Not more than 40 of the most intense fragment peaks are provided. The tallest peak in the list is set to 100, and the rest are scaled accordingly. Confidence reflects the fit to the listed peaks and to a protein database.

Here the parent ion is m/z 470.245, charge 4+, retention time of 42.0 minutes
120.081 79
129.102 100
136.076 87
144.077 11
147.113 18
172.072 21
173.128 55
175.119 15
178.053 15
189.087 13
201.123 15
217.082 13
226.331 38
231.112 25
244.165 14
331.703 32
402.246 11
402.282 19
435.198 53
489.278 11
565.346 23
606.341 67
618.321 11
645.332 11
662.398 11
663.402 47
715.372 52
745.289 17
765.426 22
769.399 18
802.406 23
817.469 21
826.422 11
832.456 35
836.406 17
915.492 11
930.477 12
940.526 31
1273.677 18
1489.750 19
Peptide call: QFLSETEKLSPEDRAK
Chance of being right: 99%
Molecular formula: C81H132N22O29 | Calculated mass: 1876.9531 Da | Bonds covered: 8 of 15 | Protein: Ubiquitin carboxyl-terminal hydrolase isozyme L1 (Uchl1, Q00981) | Position in protein: 116-131 | Organism: Rattus norvegicus | Measured neutral mass: 1876.951 Da
Fragment assignments:
120.081 79 imm. F
129.102 100 y1-18
136.076 87 ?
144.077 11 ?
147.113 18 y1
172.072 21 ?
173.128 55 ?
175.119 15 ?
178.053 15 ?
189.087 13 ?
201.123 15 y2-17
217.082 13 ?
226.331 38 ?
231.112 25 ?
244.165 14 ?
331.703 32 ?
402.246 11 ?
402.282 19 ?
435.198 53 ?
489.278 11 y4
565.346 23 ?
606.341 67 ?
618.321 11 y5
645.332 11 ?
662.398 11 ?
663.402 47 ?
715.372 52 y6
745.289 17 ?
765.426 22 ?
769.399 18 ?
802.406 23 y7
817.469 21 ?
826.422 11 ?
832.456 35 ?
836.406 17 ?
915.492 11 y8
930.477 12 ?
940.526 31 ?
1273.677 18 y11
1489.750 19 y13

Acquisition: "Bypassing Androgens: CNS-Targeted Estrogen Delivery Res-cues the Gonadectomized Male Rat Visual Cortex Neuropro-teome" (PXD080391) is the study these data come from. Origin (species): Rattus norvegicus. The study asks how androgen deprivation by orchiectomy changes the visual cortex proteome of male Brown Norway rats. It also tests whether brain-targeted estradiol delivery from DHED prodrug eye drops reverses these changes. The discovery comparison is intact (naive) versus orchiectomized rats, n=5 each; a second set compares orchiectomized rats given DHED or vehicle eye drops for 21 days. Conditions of this sample: strain: Brown Norway; material: visual cortex. Digested with trypsin. Measurements were performed with Orbitrap Exploris 480 as the instrument.